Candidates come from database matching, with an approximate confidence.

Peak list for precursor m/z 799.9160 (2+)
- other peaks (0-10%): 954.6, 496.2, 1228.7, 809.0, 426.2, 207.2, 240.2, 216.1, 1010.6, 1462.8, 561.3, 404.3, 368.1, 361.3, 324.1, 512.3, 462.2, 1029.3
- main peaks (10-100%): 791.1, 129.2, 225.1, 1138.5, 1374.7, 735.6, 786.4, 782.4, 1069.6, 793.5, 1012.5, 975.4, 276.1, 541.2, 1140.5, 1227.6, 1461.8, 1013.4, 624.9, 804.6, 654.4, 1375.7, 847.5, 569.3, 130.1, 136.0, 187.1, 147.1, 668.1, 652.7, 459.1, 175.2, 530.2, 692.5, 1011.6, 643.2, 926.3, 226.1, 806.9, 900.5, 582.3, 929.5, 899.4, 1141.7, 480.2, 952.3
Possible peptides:
* HSFSAGPELLRQEK (0.99)
Mods: none; Calculated monoisotopic mass: 1597.8213 Da; From protein: Brefeldin A-inhibited guanine nucleotide-exchange protein 3 (Arfgef3, Q3UGY8); Protein positions: 2071-2084
Marked peaks: 147.1 [y1]; 276.1 [y2]; 404.3 [y3]; 786.4 [y6]; 1012.5 [y8]; 1069.6 [y9]; 1140.5 [y10]; 1227.6 [y11]; 1374.7 [y12]; 1461.8 [y13]; 225.1 [b2]; 459.1 [b4]; 530.2 [b5]; 926.3 [b9]; 129.2 [y1-H2O]; 512.3 [b5-H2O]; 791.1 [prec-H2O(2+)]; 1013.4 [y8 M+1]; 1228.7 [y11 M+1]; 1375.7 [y12 M+1]; 1462.8 [y13 M+1]

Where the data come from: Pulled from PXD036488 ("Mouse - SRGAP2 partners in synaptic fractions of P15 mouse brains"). The sample originates from Mus musculus. The sample: strain: Swiss; material: brain synaptic membrane fraction; time: postnatal day 15; extract: co-immunoprecipitation, on-bead tryptic digest. Digested with trypsin. Tandem mass spectra were obtained on Orbitrap Fusion by means of HCD fragmentation. MS2 resolution: low (0.5 m/z tolerance).